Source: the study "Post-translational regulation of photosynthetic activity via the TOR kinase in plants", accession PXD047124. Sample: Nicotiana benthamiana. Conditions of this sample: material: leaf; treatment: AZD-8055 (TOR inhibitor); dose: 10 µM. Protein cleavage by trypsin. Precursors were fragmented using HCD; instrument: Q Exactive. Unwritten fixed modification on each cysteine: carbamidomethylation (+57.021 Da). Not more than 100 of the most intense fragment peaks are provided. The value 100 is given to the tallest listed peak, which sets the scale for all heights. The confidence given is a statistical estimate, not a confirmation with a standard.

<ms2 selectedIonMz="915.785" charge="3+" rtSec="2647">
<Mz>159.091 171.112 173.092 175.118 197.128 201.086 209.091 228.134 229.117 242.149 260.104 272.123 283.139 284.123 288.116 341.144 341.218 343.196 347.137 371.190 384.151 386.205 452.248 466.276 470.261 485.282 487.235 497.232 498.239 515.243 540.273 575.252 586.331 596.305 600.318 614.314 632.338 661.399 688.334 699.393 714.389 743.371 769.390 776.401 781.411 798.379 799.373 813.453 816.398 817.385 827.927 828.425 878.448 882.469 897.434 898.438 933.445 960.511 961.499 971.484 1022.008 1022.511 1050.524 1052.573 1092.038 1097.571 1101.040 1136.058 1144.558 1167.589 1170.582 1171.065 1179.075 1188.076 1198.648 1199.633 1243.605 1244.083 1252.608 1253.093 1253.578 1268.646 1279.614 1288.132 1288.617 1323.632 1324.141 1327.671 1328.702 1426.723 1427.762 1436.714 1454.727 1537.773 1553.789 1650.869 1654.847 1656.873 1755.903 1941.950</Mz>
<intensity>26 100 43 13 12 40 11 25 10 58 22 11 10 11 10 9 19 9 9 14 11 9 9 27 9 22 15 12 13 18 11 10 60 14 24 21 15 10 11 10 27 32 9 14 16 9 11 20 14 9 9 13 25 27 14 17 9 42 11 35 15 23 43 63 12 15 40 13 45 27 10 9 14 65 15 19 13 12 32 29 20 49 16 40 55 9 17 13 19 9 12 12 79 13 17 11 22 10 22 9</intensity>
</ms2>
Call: VAAESSTGTWTTVWTDGLTSLDRYK, probability 99%
PTMs: none
Monoisotopic mass: 2744.3293 Da
Matched intensity: 56%
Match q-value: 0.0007
Observed mass: 2744.333 Da
Cleavage: one end was not made by the enzyme
Assigned peaks:
m/z 466.276: y3
m/z 781.411: y6
m/z 882.469: y7
m/z 1052.573: y9
m/z 1167.589: y10
m/z 1268.646: y11
m/z 1454.727: y12
m/z 1553.789: y13
m/z 1654.847: y14
m/z 827.927: y14^2
m/z 1755.903: y15
m/z 878.448: y15^2
m/z 1941.950: y16
m/z 971.484: y16^2
m/z 1022.008: y17^2
m/z 1050.524: y18^2
m/z 1101.040: y19^2
m/z 1144.558: y20^2
m/z 1188.076: y21^2
m/z 1252.608: y22^2
m/z 1288.132: y23^2
m/z 1323.632: y24^2
m/z 171.112: b2
m/z 242.149: b3
m/z 371.190: b4
m/z 1436.714: y12-18
m/z 1092.038: y19-18^2
m/z 1136.058: y20-17^2
m/z 1179.075: y21-18^2
m/z 1243.605: y22-18^2
m/z 1244.083: y22-17^2
m/z 1279.614: y23-17^2
m/z 343.196: a4
m/z 173.092: AE-28 internal
m/z 201.086: AE internal
m/z 229.117: LD internal
m/z 272.123: AAE internal
m/z 288.116: AES internal
m/z 159.091: Imm-W
m/z 828.425: y14^2 iso1
m/z 1022.511: y17^2 iso1
m/z 1324.141: y24^2 iso1